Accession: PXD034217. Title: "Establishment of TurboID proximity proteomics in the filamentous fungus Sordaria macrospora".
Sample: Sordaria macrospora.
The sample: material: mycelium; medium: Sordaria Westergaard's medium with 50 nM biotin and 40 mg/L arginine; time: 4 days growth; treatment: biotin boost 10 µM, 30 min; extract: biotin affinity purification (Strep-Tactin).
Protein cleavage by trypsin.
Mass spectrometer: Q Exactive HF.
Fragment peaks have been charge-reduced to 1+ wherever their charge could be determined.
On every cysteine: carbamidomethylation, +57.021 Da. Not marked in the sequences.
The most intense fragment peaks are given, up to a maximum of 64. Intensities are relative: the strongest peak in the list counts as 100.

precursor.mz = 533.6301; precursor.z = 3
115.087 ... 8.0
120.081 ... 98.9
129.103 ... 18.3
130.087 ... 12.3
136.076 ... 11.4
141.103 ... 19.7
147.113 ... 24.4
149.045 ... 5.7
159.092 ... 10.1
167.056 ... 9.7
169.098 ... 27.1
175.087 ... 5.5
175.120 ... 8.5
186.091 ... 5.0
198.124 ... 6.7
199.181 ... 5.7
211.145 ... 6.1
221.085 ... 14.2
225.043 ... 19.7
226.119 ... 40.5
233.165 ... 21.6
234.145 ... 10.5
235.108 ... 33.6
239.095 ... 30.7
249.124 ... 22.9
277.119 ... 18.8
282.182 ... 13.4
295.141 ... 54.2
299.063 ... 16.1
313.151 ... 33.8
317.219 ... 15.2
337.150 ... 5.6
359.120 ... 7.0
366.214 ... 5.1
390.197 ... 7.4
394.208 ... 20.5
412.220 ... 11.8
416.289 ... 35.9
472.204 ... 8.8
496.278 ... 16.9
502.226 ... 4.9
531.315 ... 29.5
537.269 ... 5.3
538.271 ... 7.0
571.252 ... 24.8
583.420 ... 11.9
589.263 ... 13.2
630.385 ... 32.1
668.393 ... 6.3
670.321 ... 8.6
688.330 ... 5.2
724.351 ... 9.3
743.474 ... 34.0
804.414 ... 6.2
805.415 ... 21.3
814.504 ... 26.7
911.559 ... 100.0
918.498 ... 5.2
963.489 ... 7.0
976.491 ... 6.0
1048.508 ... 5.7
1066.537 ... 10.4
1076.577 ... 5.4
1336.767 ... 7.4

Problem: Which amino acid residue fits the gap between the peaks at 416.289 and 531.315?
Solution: gap=115.026; residue=aspartate (D); residue mass=115.027

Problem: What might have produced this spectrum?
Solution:
  FEPQSVPALVDVGLK 99%

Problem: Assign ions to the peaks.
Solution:
y1	147.11
y3	317.22
y4	416.29
y5	531.32
y6	630.39
y7	743.47
y8	814.50
y9	911.56
b2	277.12
b4	502.23
b5	589.26
b6	688.33
y1-18	129.10
y1-17	130.09
b5-18	571.25
b6-18	670.32
a2	249.12
int. PA-28	141.10
int. PA	169.10
int. PQ-28	198.12
int. PQ	226.12
int. PAL	282.18
int. PQS-18	295.14
int. PQS	313.15
int. PQSV	412.22
int. PALVD	496.28
imm(F)	120.08

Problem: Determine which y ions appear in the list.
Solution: y1, y3, y4, y5, y6, y7, y8 and y9.